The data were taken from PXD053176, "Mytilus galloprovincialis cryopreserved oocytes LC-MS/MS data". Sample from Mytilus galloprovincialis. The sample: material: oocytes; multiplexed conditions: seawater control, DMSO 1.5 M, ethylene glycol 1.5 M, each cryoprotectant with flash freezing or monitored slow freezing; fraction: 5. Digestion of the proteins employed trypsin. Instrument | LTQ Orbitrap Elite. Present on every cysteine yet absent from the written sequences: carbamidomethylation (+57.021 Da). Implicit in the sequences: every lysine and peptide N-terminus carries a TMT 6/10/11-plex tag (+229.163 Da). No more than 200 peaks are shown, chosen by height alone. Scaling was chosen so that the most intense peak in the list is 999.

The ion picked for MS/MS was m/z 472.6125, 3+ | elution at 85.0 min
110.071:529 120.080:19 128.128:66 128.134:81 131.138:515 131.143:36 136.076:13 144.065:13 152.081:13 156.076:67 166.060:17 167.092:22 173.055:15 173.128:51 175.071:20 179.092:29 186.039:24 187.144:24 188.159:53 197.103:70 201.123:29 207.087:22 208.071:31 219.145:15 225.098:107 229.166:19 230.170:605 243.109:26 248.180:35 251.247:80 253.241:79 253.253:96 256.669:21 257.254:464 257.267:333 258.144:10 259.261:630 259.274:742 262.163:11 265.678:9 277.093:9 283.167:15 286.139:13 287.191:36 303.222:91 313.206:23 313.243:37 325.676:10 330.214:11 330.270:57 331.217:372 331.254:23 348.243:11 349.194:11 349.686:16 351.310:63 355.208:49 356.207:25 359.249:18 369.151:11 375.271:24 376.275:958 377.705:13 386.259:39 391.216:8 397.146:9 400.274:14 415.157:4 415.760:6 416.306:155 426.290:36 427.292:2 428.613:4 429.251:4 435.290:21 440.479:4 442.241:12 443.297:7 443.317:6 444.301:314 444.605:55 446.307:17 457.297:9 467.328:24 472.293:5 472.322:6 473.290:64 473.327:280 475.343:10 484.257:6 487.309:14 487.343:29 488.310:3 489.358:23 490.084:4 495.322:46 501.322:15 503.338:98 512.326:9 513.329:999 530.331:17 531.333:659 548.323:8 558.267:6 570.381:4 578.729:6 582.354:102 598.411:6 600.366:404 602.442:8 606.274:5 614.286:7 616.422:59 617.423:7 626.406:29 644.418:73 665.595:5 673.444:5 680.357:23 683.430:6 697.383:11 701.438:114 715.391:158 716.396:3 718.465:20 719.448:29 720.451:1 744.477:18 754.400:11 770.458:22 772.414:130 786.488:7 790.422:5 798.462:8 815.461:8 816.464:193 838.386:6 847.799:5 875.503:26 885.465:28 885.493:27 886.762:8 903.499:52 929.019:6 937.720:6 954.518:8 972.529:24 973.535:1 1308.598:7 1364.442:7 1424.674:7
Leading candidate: TISLGN[Deamidated]SHK, probability 0.99
Mods: deamidation on N6
Chemical formula: C56[13C]8H108N14[15N]2O19
Matched intensity: 63%
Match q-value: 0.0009
Precursor neutral mass: 1414.816 Da
Stretches of unproven order: none
Peak assignments: 376.275 [y(1)], 513.329 [y(2)], 600.366 [y(3)], 715.391 [y(4)], 772.414 [y(5)], 885.493 [y(6)], 972.529 [y(7)], 331.217 [b(1)], 444.301 [b(2)], 531.333 [b(3)], 644.418 [b(4)], 701.438 [b(5)], 816.464 [b(6)], 903.499 [b(7)], 359.249 [y(1)-NH3], 495.322 [y(2)-H2O], 582.354 [y(3)-H2O], 697.383 [y(4)-H2O], 349.194 [y(4)-H2O^2+], 349.686 [y(4)-NH3^2+], 754.400 [y(5)-H2O], 377.705 [y(5)-H2O^2+], 954.518 [y(7)-H2O], 426.290 [b(2)-H2O], 626.406 [b(4)-H2O], 683.430 [b(5)-H2O], 798.462 [b(6)-H2O], 303.222 [a(1)], 416.306 [a(2)], 503.338 [a(3)], 616.422 [a(4)], 673.444 [a(5)], 875.503 [a(7)], 173.055 [internal-GN[Deamidated]], 173.128 [internal-IS-CO], 197.103 [internal-SH-CO], 201.123 [internal-IS], 207.087 [internal-SH-H2O], 225.098 [internal-SH], 258.144 [internal-SLG], 286.139 [internal-LGN[Deamidated]], 397.146 [internal-GN[Deamidated]SH], 110.071 [Imm-H], 230.170 [tag ion], 128.128 [reporter ion], 128.134 [reporter ion], 131.138 [reporter ion], 131.143 [reporter ion], 427.292 [b(2)-H2O iso1], 617.423 [a(4) iso1], 716.396 [y(4) iso1], 973.535 [y(7) iso1]